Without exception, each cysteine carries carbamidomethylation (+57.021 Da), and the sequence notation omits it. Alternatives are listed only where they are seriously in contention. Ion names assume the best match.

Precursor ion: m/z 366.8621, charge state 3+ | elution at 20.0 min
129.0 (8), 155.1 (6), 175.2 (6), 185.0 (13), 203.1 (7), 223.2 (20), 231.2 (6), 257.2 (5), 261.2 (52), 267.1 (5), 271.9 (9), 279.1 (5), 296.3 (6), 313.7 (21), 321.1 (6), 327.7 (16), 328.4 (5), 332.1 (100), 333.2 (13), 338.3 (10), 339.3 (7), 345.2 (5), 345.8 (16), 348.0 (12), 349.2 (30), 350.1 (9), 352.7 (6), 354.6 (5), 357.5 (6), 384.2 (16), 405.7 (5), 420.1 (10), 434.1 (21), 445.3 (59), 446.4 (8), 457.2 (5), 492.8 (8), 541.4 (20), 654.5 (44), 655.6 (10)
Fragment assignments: y3 +GGK at 261.2, y4 +A at 332.1, y5 +I at 445.3, y5++ at 223.2, b7 at 654.5, b7++ at 327.7, b8++ +I at 384.2, b9++ +A at 420.1, b6 or y6-NH3 at 541.4, y5 M+1 at 446.4, b7 M+1 at 655.6
Best hit: M(ox)GHAGAIIAGGK (45%) / VSGSGGHAAINK selected as M+1 (15%) / none of these (40%)
The fragments do not clearly separate these candidates.

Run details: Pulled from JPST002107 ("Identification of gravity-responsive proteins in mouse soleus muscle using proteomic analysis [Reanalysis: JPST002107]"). The sample originates from Mus musculus. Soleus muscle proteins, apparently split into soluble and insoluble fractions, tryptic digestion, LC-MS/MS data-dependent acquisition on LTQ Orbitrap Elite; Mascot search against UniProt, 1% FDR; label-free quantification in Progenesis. Digest: trypsin. MS/MS on LTQ Orbitrap Elite, fragmentation by CID. Fragment m/z values are accurate only to about 0.5.